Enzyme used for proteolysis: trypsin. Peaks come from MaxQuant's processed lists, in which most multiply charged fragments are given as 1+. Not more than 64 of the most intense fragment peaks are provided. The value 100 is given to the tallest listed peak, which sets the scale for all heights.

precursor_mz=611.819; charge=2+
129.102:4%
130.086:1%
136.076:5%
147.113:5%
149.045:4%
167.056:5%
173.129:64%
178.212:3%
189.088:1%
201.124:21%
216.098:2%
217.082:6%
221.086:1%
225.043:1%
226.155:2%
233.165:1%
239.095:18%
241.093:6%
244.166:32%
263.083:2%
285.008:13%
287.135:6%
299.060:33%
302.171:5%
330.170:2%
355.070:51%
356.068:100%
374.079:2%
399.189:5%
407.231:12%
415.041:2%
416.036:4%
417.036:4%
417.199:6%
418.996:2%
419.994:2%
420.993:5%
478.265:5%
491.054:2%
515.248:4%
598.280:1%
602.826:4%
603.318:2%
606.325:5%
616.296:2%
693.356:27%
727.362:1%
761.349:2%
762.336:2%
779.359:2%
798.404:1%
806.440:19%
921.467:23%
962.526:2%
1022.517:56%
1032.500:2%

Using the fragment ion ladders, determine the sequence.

The precursor at m/z 611.819, charge 2+, has a neutral mass of 1221.623 Da.

y series, reading in from the C-terminus, initial value water plus a proton (19.018):
y1 147.113: +128.095 = K
y2 244.166: +97.053 = P
y3 407.231: +163.065 = Y
y4 478.265: +71.034 = A
y5 606.325: +128.060 = Q
y6 693.356: +87.031 = S
y7 806.440: +113.084 = L/I
y8 921.467: +115.027 = D
y9 1022.517: +101.050 = T
What remains between the final y ion and the whole peptide (MH+)? 200.11 = possibly L/I + S, or T + V (order not shown)

We read the b series from the N-terminus, starting from a proton (1.007):
b2 201.124: +200.117 = possibly L/I + S, or T + V (order not shown)
b3 302.171: +101.047 = T
b4 417.199: +115.028 = D

From these steps alone: (200.117 Da)TDLSQAYPK. L stands for leucine or isoleucine, which have the same mass.

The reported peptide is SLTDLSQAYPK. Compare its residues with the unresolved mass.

The gap of 200.117 is SL, calculated 200.116.
Peptide mass: 1221.624 Da (calculated).

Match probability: 0.99
Ion assignments:
173.129: a2
1022.517: y9
244.166: y2
693.356: y6
921.467: y8
201.124: b2
806.440: y7
407.231: y3
417.199: b4
287.135: int. SQA
217.082: int. TD
478.265: y4
399.189: b4-H2O
606.325: y5
136.076: Y immonium
147.113: y1
302.171: b3
129.102: y1-H2O
226.155: y2-H2O
216.098: int. SQ
727.362: b7-H2O
130.086: y1-NH3
189.088: int. TD-CO
798.404: b8-H2O